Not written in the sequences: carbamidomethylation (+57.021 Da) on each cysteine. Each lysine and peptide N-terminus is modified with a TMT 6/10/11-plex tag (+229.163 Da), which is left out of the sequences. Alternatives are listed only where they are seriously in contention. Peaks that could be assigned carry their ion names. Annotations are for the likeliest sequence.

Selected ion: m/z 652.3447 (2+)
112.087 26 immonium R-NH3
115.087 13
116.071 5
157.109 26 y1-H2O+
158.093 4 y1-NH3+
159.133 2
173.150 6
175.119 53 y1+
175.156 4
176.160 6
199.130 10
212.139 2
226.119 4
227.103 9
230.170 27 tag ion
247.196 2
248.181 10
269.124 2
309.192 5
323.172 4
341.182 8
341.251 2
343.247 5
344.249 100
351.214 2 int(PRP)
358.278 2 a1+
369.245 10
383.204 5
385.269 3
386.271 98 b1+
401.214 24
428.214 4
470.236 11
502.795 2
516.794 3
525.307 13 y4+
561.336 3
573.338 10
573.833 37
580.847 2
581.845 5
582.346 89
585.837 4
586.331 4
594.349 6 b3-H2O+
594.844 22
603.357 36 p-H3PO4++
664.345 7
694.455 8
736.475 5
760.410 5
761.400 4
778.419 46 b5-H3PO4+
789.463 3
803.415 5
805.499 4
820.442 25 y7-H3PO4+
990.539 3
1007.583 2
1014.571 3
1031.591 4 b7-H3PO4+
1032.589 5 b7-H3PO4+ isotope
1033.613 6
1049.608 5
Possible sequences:
1. RPES[Phospho]PRPR (prob. 0.95)
2. RPPRS[Phospho]PER (prob. 0.05)
Mods: phosphorylation on S4 | From protein: Lysine-specific demethylase 6B (KDM6B, O15054) | Residues: 624-631 | Organism: Homo sapiens | Observed mass: 1302.675 Da | Stretches of unproven order: P2-S4, P5-P7

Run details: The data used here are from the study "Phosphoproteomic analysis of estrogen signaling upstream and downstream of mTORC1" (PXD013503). The sample was sourced from Homo sapiens. Cells digested with trypsin, TMT-labelled, phosphopeptide-enriched and fractionated; LC-MS/MS on a Q Exactive. The sample: strain: MCF-7; material: cells; mixed conditions: estrogen; estrogen plus rapamycin. Instrument = Q Exactive.